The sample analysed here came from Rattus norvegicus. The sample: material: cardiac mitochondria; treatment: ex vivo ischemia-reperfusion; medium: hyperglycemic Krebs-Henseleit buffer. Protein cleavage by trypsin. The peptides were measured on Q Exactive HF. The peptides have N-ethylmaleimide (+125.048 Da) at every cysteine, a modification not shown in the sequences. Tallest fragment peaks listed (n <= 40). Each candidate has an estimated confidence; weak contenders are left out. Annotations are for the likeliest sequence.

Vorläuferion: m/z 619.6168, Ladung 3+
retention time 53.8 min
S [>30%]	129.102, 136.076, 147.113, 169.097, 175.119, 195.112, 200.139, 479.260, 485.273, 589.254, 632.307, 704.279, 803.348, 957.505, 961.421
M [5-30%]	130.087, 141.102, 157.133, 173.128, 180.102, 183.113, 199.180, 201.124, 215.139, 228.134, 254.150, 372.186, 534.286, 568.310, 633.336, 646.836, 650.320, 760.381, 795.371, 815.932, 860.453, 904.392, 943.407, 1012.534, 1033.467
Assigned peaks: 175.12 [y1 +R], 589.25 [y3 +CW], 704.28 [y4 +D], 803.35 [y5 +V], 904.39 [y6 +T], 961.42 [y7 +G], 372.19 [b4], 485.27 [b5 +I], 632.31 [b6 +M[+15.9949]], 795.37 [b7 +Y], 943.41 [y7-H2O], 169.10 [b2-NH3], 568.31 [b6-CH4SO], 173.13 [internal-TV-CO], 183.11 [internal-TV-H2O], 201.12 [internal-TV], 136.08 [imm. Y]
Best match: KGADIM[+15.9949]YTGTVDCWR [99%]
Elemental formula: C80H121N21O26S2
Monoisotopic mass: 1855.8233 Da
Matched intensity: 50%
Cleavages seen: 10 of 14
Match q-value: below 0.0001
Protein's organism: Rattus norvegicus
Residues the ladder does not order: K1-D4, C13-W14